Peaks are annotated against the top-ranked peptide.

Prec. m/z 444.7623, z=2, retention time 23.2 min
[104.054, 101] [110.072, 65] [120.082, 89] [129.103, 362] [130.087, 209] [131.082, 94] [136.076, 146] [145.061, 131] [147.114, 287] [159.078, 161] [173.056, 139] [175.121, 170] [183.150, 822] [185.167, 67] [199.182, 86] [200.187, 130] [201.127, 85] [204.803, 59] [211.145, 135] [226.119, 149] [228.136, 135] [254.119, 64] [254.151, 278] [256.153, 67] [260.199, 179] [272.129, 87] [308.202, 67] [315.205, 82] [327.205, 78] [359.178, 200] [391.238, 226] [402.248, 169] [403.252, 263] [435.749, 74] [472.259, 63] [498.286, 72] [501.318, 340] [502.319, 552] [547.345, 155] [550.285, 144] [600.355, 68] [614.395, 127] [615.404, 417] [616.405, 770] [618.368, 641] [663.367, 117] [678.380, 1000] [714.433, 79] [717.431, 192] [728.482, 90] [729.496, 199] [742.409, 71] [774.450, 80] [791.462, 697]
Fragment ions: immonium M (104.054), immonium F (120.082), y1-H2O (129.103), y1-NH3 (130.087), y1 (147.114), a2 (183.150), b2 (211.145), y3 (391.238), parent-H2O^2 (435.749), b4 (498.286), y4 (547.345), y5 (678.380), b6 (742.409), y6-NH3 (774.450), y6 (791.462)
Candidate: PIMRPFK
How sure: very strong, 98%
Modifications: none
Precursor mass error: +5.5 ppm
Share of listed intensity explained: 39%
Backbone bonds with an ion: 5 of 6
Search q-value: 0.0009
Termini: one end was not made by the enzyme
Stretches of unproven order: P5-F6

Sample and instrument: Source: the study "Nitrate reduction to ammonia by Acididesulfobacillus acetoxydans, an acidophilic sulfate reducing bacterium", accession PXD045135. The material is from Acididesulfobacillus acetoxydans. Acididesulfobacillus acetoxydans, an acidophilic sulfate reducer, was grown with nitrate or sulfate as electron acceptor to find enzymes of dissimilatory nitrate reduction to ammonium. Comparative proteomics of four biological replicates per condition was performed. Sample details: strain: DSM 29876; material: cells; medium: anoxic basal medium with glycerol and yeast extract; time: mid-exponential phase; treatment: sulfate as electron acceptor (20 mM sulfate). Digestion was done with trypsin. Fragmentation by HCD; spectra measured on Orbitrap Exploris 480.